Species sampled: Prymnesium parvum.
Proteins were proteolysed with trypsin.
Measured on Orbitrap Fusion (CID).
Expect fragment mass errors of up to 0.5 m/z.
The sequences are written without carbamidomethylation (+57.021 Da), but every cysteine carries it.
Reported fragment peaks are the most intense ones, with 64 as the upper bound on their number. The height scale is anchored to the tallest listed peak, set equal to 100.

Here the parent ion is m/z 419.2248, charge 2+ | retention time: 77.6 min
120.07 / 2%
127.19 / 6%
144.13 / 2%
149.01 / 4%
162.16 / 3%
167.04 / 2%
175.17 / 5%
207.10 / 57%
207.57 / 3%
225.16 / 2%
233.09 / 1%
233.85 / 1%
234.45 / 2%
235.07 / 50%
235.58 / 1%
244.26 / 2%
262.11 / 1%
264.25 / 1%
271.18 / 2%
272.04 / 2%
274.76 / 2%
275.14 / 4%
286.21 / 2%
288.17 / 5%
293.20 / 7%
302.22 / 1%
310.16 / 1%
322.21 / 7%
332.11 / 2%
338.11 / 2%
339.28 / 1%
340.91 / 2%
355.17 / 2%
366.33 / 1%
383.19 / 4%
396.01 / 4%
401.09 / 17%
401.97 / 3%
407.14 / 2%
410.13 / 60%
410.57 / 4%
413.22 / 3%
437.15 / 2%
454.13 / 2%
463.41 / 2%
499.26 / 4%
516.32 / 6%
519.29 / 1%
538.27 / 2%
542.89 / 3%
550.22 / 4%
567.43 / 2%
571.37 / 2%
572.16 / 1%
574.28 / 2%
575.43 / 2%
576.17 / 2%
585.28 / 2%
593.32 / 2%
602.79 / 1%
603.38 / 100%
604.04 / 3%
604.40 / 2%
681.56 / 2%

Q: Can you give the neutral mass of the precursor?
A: Multiplying (m/z − 1.00728) by 2 gives a neutral mass of 836.435 Da.

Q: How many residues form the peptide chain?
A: The peptide is 7 residues long.

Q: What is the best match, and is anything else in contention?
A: SFSDLLR (confidence 99%)

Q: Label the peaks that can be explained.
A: 120.07 [immonium F], 175.17 [y1], 207.10 [a2], 235.07 [b2], 288.17 [y2], 322.21 [b3], 401.09 [y3], 401.97 [y3 iso1], 410.13 [precursor-H2O++], 499.26 [y4-NH3], 516.32 [y4], 550.22 [b5], 585.28 [y5-H2O], 603.38 [y5]

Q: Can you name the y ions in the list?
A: y1, y2, y3, y4 and y5.

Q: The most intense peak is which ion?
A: Ion y5 is the peak at m/z 603.38: the last 5 residues (SDLLR), charge 1+.

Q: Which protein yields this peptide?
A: Phosphatidylinositol 3-kinase (AB1Y20_003170, A0AB34JDJ2), residues 999 to 1005.